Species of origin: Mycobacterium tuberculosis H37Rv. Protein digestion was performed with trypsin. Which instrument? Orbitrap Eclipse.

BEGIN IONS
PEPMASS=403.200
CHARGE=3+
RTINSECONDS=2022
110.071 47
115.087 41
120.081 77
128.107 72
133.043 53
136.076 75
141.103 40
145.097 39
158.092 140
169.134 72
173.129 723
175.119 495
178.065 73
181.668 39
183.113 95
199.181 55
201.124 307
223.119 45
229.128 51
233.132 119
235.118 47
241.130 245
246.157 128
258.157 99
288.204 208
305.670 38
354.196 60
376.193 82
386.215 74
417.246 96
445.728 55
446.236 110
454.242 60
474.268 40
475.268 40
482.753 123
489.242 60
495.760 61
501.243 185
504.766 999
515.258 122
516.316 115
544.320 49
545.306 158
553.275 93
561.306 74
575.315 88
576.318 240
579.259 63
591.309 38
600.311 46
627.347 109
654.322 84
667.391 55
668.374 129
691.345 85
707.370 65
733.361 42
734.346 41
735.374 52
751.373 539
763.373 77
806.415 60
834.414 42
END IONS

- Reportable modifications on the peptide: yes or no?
  Negative.

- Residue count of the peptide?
  11 residues long.

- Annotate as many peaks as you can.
  175.12 = y1+ +R | 246.16 = y2+ +A | 489.24 = y4+ +NE | 158.09 = b3++ +RGT | 386.22 = b4+ +A | 501.24 = b5+ +D | 229.13 = y2-NH3+ | 120.08 = imm(F)

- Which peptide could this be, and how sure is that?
  RGTADFANEAR, firm

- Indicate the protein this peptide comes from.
  Possible phosphotransferase (Rv3817, O07806), residues 54 to 64.

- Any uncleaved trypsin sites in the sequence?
  1, after R1.

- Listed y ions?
  y1, y2 and y4.